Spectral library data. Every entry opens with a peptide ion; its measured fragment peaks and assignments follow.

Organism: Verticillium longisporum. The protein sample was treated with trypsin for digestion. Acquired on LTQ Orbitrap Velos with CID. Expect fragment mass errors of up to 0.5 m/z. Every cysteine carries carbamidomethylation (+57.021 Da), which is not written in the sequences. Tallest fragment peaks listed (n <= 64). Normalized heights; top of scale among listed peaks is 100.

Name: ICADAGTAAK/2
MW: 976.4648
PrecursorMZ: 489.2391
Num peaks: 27
183.10 1
240.19 1
246.32 2 a2+
254.12 3
257.18 10 b2-NH3+
274.03 23 b2+
345.25 6 b3+
402.26 2
402.95 2
432.78 16 y9++
447.39 5 y5+
460.21 5 b4+
470.65 2
471.53 3
472.20 1
477.44 1
479.61 5
480.45 7 p-H2O++
518.42 12 y6+
531.27 2 b5+
633.42 22 y7+
704.41 100 y8+
705.42 5 y8+ isotope
758.48 1
813.30 1
831.31 1
864.44 15 y9+
Reliability: 99%

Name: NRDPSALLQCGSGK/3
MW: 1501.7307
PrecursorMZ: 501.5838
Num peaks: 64
242.34 5 b4++
283.30 21
284.28 16
291.21 7 y3+
309.79 8
311.06 36
312.06 19
318.76 12 y6++
320.08 9
321.24 5
348.38 12 y4+
353.07 10
364.00 6
365.29 5
366.49 5
375.22 16 y7++
377.74 46 b7++
383.85 4
402.12 7
407.21 5
410.24 14
411.22 8
412.30 4
414.61 5
420.43 7
423.02 6
425.31 12 b8-H2O++
431.78 12 y8++
433.79 7
434.40 100 b8++
465.33 6 b4-H2O+
478.83 15
480.55 4
483.03 32
483.72 11
484.46 13
489.75 31
491.20 11
492.15 52
561.36 11
571.48 8
578.39 26 b10++
590.36 24
591.38 39
606.85 12 b11++
618.46 5
619.46 11
622.97 11
632.58 5
636.32 92 y6+
641.47 29 b6+ or b12-H2O++
650.27 27 b12++
672.64 13
678.91 11 b13++
689.40 36
690.41 86
691.37 11
692.13 4
699.47 7
700.35 4
749.47 30 y7+
754.49 39 b7+
773.41 6
867.56 8 b8+
Reliability: 99%

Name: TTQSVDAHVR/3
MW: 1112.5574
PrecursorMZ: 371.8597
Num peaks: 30
130.10 1
157.12 2 y1-H2O+
175.11 4
203.08 7 b2+
206.35 1
241.84 24 y4++
274.30 1
299.02 2
304.63 1
313.06 1
341.65 1
345.50 1
351.31 100
354.54 1
355.22 3
360.14 11
362.92 10
366.02 1
386.37 2
392.24 7 y7++
392.85 2
447.63 28 y8-H2O++ or y8-NH3++
448.42 3
456.48 34 y8++
497.94 2
506.87 3 y9++
512.05 6
570.23 2
596.41 1
614.28 4 b6-H2O+
Reliability: 99%

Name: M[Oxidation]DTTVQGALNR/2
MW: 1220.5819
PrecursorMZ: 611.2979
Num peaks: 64
199.17 3
245.14 3 b2-H2O+
263.09 19 b2+
272.11 4 y2-NH3+
289.18 17 y2+
346.26 4 b3-H2O+
355.10 6
364.15 8 b3+
385.23 2 y3-NH3+
402.48 37
411.22 2
429.11 4
447.12 8 b4-H2O+
454.12 2
465.19 8 b4+
471.38 11 y9-H2O++
473.33 10 y4+
480.33 2 y9++
500.34 2
502.33 2
518.27 3
527.64 3
528.41 10
530.41 71 y5+
531.55 2 y5+ isotope
536.25 3 a5+
546.14 30
547.09 2
561.56 2
563.64 2
564.25 21 b5+
570.54 5
579.44 20
580.40 5
584.46 5
585.14 2
592.54 5
593.58 46
594.50 3
601.47 4
602.43 86 p-H2O++
640.36 3 y6-H2O+
641.50 7
656.34 4
657.51 8
658.46 100 y6+
659.52 4 y6+ isotope
674.18 10 b6-H2O+
692.25 18 b6+
731.37 3 b7-H2O+
749.29 5 b7+
757.45 30 y7+
784.28 3
802.30 10 b8-H2O+
820.22 13 b8+
858.54 36 y8+
859.70 3 y8+ isotope
915.38 4 b9-H2O+
933.32 13 b9+
941.53 14 y9-H2O+
942.51 3
959.50 14 y9+
960.51 3 y9+ isotope
1047.54 6 b10+
Reliability: 99%

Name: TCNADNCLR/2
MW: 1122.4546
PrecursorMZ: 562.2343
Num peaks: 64
175.03 5 y1+
210.12 2
227.16 5
234.13 1
245.19 3
262.10 27 b2+
275.18 2
288.28 6 y2+
345.40 4
346.27 1
359.24 2
376.28 4 b3+
388.25 3
419.26 2 a4+
429.07 2 b4-H2O+
430.20 2
431.58 1
447.12 12 b4+
448.23 13 y3+
453.95 1
471.25 3
482.18 2
499.32 3
503.00 1
507.99 2
509.44 2
511.90 10 y8++
516.82 2
517.56 1
522.59 2
527.17 5
528.15 2
531.69 7
532.45 1
536.14 6
539.97 2
543.52 3
544.70 23
545.42 17 y4-NH3+ or b5-NH3+
546.56 2
552.89 4
553.62 39 p-H2O++
554.52 5
642.23 1
658.61 2
659.35 3
676.24 3 b6+
677.41 31 y5+
678.53 4 y5+ isotope
748.46 26 y6+
749.42 4 y6+ isotope
819.22 2 b7-NH3+
836.24 1
841.43 1
845.24 6
862.39 100 y7+
863.48 13 y7+ isotope
914.52 2
915.38 2
931.29 1
932.20 4 b8-NH3+
949.26 4 b8+
1033.09 1
1033.70 6
Reliability: 99%